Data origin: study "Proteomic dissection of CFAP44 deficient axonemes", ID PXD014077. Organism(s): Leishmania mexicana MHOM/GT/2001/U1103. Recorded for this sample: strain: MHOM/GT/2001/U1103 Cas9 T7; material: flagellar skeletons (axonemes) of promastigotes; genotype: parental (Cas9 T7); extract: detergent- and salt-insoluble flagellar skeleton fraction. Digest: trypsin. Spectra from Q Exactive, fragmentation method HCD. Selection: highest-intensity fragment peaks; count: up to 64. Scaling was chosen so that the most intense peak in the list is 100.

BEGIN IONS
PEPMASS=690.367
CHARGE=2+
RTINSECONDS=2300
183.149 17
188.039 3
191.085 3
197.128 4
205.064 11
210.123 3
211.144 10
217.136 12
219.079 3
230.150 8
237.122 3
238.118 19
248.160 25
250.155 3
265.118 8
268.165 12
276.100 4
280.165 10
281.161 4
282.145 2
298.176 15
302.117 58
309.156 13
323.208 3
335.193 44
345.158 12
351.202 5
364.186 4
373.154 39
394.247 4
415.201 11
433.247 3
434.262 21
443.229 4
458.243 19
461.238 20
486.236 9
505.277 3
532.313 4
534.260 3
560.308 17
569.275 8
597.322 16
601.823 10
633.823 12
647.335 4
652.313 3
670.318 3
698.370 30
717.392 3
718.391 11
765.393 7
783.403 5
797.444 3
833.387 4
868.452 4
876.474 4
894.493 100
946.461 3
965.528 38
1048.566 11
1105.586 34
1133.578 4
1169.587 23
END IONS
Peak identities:
a2: 183.149
M(ox)A-CO internal: 191.085
PV internal: 197.128
GM(ox) internal: 205.064
b2: 211.144
M(ox)A internal: 219.079
y2-H2O: 230.150
TY-CO internal: 237.122
y2: 248.160
b3-H2O: 250.155
TY internal: 265.118
b3: 268.165
GM(ox)A internal: 276.100
PVT-H2O internal: 280.165
PVT internal: 298.176
PGM(ox) internal: 302.117
y3: 335.193
b4-CH4SO: 351.202
VTY internal: 364.186
PGM(ox)A internal: 373.154
b4: 415.201
y4: 434.262
a5: 458.243
PVTY internal: 461.238
b5: 486.236
PVTYV internal: 560.308
PGM(ox)APV internal: 569.275
y5: 597.322
y12-CH4SO²⁺: 601.823
y12²⁺: 633.823
PVTYVS internal: 647.335
y6: 698.370
b8-H2O: 765.393
b8: 783.403
y7: 797.444
y8-H2O: 876.474
y8: 894.493
b9: 946.461
y9: 965.528
y10-CH4SO: 1048.566
y11-CH4SO: 1105.586
y11: 1169.587
Best candidate: LPGM(ox)APVTYVSTK 99%
Chemical formula: C62H102N14O19S
Theoretical neutral mass: 1378.7166 Da
Share of listed intensity explained: 85%
Precursor neutral mass: 1378.719 Da
Order not fixed by the main ion series: T12-K13